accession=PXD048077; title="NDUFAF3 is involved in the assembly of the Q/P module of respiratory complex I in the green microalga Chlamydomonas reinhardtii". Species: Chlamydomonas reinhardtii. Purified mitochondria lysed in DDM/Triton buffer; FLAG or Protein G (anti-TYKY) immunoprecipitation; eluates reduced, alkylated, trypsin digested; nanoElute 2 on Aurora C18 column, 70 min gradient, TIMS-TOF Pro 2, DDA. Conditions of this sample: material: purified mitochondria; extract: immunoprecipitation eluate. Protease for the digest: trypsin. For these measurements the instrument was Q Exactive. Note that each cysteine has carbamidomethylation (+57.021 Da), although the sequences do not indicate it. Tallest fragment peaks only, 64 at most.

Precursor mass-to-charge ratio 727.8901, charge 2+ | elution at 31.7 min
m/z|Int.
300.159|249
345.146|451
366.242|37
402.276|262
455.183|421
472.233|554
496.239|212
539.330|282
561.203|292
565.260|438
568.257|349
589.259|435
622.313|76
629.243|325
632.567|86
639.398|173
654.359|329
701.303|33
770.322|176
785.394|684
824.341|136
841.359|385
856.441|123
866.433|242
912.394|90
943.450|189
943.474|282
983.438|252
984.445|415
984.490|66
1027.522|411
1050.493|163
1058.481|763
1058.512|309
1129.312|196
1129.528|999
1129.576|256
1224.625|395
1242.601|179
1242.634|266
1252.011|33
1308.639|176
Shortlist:
  LVLADSAMDHLAAK | 99%
Calculated mass: 1453.7599 Da
Precursor mass error: +3.9 ppm
Organism: Chlamydomonas reinhardtii
Measured neutral mass: 1453.766 Da
Order not shown by the fragments: L1-V2, L11-A13
Fragment matches: 402.28: y4, 472.23: y9^2, 539.33: y5, 565.26: y11^2, 654.36: y6, 785.39: y7, 856.44: y8, 943.47: y9, 1058.48: y10, 1129.53: y11, 1224.63: y12-18, 1242.60: y12, 1308.64: b13